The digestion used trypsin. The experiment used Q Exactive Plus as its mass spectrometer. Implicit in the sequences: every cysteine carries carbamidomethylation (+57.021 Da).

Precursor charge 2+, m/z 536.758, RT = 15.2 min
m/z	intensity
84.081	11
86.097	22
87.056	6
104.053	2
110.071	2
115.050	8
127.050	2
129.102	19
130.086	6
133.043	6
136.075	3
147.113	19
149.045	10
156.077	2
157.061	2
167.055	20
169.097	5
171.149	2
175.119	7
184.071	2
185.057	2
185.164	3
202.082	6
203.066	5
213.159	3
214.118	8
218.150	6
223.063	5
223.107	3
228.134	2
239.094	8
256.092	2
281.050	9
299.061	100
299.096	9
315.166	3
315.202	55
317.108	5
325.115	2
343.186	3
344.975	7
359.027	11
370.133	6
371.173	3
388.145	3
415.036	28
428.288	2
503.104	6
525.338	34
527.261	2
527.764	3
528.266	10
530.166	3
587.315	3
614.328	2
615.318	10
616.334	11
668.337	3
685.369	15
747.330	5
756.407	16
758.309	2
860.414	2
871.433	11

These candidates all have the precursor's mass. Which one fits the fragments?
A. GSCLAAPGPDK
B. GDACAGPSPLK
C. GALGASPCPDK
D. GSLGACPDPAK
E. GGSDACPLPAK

E, which is GGSDACPLPAK. The counts of b and y ions that match are 1 for A, 1 for B, 1 for C, 5 for D and 14 for E.

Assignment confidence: 99%
Explained peaks: 84.081 = immonium K-NH3 | 86.097 = immonium L/I | 87.056 = a2 | 115.050 = b2 | 129.102 = y1-H2O | 130.086 = y1-NH3 | 133.043 = immonium C(cam) | 147.113 = y1 | 169.097 = internal PA | 184.071 = b3-H2O | 185.057 = internal SD-H2O | 202.082 = b3 | 203.066 = internal SD | 218.150 = y2 | 299.096 = b4-H2O | 315.202 = y3 | 317.108 = b4 | 343.186 = y6(2+) | 370.133 = b5-H2O | 371.173 = internal CPL | 388.145 = b5 | 428.288 = y4 | 525.338 = y5 | 530.166 = b6-H2O | 668.337 = y6-NH3 | 685.369 = y6 | 756.407 = y7 | 758.309 = b8 | 871.433 = y8